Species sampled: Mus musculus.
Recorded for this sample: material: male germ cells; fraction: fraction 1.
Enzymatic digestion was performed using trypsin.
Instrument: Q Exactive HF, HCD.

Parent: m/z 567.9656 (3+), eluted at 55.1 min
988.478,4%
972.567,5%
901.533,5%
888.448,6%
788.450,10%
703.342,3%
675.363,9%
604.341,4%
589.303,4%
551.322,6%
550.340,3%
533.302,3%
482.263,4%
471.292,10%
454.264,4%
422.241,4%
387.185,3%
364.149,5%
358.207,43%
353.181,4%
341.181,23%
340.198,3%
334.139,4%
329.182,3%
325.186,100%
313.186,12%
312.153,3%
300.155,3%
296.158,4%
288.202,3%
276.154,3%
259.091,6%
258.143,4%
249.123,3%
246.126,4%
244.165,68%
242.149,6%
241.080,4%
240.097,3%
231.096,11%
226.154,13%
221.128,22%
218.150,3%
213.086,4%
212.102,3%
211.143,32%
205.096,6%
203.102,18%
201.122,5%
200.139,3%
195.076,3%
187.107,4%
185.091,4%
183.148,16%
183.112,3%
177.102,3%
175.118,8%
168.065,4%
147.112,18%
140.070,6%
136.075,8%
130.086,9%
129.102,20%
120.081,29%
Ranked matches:
  TEEELQAILAAKEEK 99%
Modified residues: none
Calculated monoisotopic mass: 1700.8832 Da
Precursor error: -4.9 ppm
Bond coverage: 8 of 14
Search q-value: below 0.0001
Precursor neutral mass: 1700.875 Da
Peak identities:
988.478,4% [none]
972.567,5% [y9]
901.533,5% [y8]
888.448,6% [none]
788.450,10% [y7]
703.342,3% [none]
675.363,9% [y6]
604.341,4% [none]
589.303,4% [none]
551.322,6% [none]
550.340,3% [none]
533.302,3% [none]
482.263,4% [none]
471.292,10% [none]
454.264,4% [none]
422.241,4% [none]
387.185,3% [y3-H2O]
364.149,5% [none]
358.207,43% [none]
353.181,4% [none]
341.181,23% [none]
340.198,3% [none]
334.139,4% [none]
329.182,3% [y6-H2O²⁺]
325.186,100% [none]
313.186,12% [none]
312.153,3% [none]
300.155,3% [none]
296.158,4% [none]
288.202,3% [none]
276.154,3% [y2]
259.091,6% [none]
258.143,4% [y2-H2O]
249.123,3% [none]
246.126,4% [none]
244.165,68% [none]
242.149,6% [none]
241.080,4% [none]
240.097,3% [none]
231.096,11% [b2]
226.154,13% [none]
221.128,22% [none]
218.150,3% [none]
213.086,4% [b2-H2O]
212.102,3% [none]
211.143,32% [none]
205.096,6% [none]
203.102,18% [y3²⁺]
201.122,5% [none]
200.139,3% [none]
195.076,3% [none]
187.107,4% [none]
185.091,4% [none]
183.148,16% [none]
183.112,3% [none]
177.102,3% [none]
175.118,8% [none]
168.065,4% [none]
147.112,18% [y1]
140.070,6% [none]
136.075,8% [none]
130.086,9% [y1-NH3]
129.102,20% [y1-H2O]
120.081,29% [none]